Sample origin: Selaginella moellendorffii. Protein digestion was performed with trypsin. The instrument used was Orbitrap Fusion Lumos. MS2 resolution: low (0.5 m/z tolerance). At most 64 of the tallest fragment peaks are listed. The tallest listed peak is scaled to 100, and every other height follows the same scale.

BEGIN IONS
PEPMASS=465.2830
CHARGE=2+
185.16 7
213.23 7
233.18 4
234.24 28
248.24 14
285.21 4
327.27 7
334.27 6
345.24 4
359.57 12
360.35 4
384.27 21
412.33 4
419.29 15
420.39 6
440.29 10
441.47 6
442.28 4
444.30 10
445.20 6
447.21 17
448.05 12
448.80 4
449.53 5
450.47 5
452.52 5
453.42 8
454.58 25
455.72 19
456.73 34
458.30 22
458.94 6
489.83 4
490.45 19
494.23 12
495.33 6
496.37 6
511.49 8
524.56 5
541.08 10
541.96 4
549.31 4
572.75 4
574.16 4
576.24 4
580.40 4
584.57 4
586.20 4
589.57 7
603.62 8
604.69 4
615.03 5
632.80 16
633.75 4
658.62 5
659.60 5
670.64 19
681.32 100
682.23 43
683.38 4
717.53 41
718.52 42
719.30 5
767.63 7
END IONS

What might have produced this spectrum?
LVNLAFPR (confidence 98%)

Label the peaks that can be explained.
213.23 -> b2, 327.27 -> b3, 359.57 -> y6^2+, 419.29 -> y3, 420.39 -> y3 isotope, 440.29 -> b4, 456.73 -> p-H2O^2+, 490.45 -> y4, 511.49 -> b5, 603.62 -> y5, 604.69 -> y5 isotope, 658.62 -> b6, 717.53 -> y6

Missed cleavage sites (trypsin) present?
Count: 0.

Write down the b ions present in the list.
b2, b3, b4, b5 and b6.

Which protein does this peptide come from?
Large ribosomal subunit protein uL5c (SELMODRAFT_442578, D8RU54), residues 88 to 95; it is shared, with other genes numbering 1.